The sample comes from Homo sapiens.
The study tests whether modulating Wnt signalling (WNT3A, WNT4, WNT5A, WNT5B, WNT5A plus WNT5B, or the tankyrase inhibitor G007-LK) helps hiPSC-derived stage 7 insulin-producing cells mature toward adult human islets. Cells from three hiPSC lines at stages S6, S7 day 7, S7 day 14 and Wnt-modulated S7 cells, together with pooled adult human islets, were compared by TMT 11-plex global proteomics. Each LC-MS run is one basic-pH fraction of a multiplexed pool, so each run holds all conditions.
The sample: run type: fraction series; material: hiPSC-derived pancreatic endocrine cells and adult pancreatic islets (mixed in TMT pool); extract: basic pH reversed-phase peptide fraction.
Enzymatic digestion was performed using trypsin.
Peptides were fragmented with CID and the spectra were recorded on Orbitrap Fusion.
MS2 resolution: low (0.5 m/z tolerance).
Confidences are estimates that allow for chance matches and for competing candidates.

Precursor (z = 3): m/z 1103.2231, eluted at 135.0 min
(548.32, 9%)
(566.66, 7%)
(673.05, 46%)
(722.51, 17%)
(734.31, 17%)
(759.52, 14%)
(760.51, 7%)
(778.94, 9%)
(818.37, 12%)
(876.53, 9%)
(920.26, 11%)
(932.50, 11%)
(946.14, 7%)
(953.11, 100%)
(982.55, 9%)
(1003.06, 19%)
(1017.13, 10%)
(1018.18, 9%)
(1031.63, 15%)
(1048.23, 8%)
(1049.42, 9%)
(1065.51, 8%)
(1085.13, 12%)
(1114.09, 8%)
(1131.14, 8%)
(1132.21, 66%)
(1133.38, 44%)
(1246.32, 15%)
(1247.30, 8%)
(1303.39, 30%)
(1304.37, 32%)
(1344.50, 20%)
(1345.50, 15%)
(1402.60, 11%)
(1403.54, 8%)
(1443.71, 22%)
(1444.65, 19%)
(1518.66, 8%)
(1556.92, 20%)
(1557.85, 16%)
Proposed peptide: (+229.16)-C(+57.02)ISEVQANNVVLGQYVGN(+0.98)PDGEGEATK(+229.16)
Assignment confidence: 55%
Alternatives: (+229.16)-C(+57.02)ISEVQANN(+0.98)VVLGQYVGNPDGEGEATK(+229.16) 15%; (+229.16)-C(+57.02)ISEVQANNVVLGQ(+0.98)YVGNPDGEGEATK(+229.16) 10%; (+229.16)-C(+57.02)ISEVQAN(+0.98)NVVLGQYVGNPDGEGEATK(+229.16) 10%
Species: Homo sapiens | Neutral mass: 3306.647 Da
Peak labels for the leading candidate: 548.32 (y3), 566.66 (y9^2+), 673.05 (b10^2+), 722.51 (b11^2+), 734.31 (y5), 778.94 (b12^2+), 818.37 (b5), 876.53 (y15^2+), 920.26 (y7), 946.14 (b6), 953.11 (b15^2+), 982.55 (y17^2+), 1132.21 (y9), 1133.38 (y9 M+1), 1304.37 (y11), 1344.50 (b10), 1345.50 (b10 M+1), 1443.71 (b11), 1444.65 (b11 M+1), 1556.92 (b12), 1557.85 (b12 M+1)